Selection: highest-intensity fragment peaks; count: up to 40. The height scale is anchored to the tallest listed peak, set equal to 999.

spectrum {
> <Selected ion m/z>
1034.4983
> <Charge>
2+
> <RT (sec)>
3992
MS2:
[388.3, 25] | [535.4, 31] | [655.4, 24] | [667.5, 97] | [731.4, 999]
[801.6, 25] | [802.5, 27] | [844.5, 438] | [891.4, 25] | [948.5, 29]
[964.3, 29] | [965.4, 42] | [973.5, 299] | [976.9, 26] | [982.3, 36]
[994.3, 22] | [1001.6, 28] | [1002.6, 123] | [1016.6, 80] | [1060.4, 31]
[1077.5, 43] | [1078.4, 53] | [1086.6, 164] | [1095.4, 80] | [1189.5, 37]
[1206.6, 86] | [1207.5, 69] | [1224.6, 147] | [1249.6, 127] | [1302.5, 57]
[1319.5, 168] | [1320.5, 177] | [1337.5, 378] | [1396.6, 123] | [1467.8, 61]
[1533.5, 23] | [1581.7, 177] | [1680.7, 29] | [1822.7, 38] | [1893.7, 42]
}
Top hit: DGNSINAM[Oxidation]YLELPVM[Oxidation]AAAR
Estimated probability: 0.99
Chemical formula: C87H142N24O30S2 | Monoisotopic mass: 2066.9765 Da | Mass error: +2.7 ppm | Bond coverage: 15 of 18 | Neutral mass: 2066.982 Da
Fragment annotation:
731.4 y(7)
844.5 y(8)
1337.5 b(12)
973.5 y(9)
1320.5 b(12)-NH3
1581.7 y(14)
1319.5 b(12)-H2O
1086.6 y(10)
1224.6 b(11)
1249.6 y(11)
1396.6 y(12)
1206.6 b(11)-H2O
1095.4 b(10)
1467.8 y(13)
1078.4 b(10)-NH3
1077.5 b(10)-H2O
1893.7 b(18)
965.4 b(9)-NH3
1822.7 b(17)
982.3 b(9)
535.4 y(5)
964.3 b(9)-H2O
1680.7 b(15)
948.5 y(17)^2
802.5 b(8)-NH3
976.9 y(18)^2
388.3 y(4)
891.4 y(16)^2
655.4 b(7)-NH3
1533.5 b(14)

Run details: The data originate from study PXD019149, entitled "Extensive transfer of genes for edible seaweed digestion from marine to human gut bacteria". The sample derives from Bacteroides thetaiotaomicron. Bacteroides thetaiotaomicron strain 3731 was grown on seaweed-derived carrageenan or galactose as the sole carbon source, in triplicate. Soluble, secreted and membrane proteomes were enriched and analysed by LC-MS/MS to find proteins used in seaweed polysaccharide degradation. Sample conditions: strain: 3731. Enzyme used for proteolysis: trypsin. Fragmentation was carried out by CID, with LTQ Orbitrap Classic as the instrument. Fragment m/z values are accurate only to about 0.5.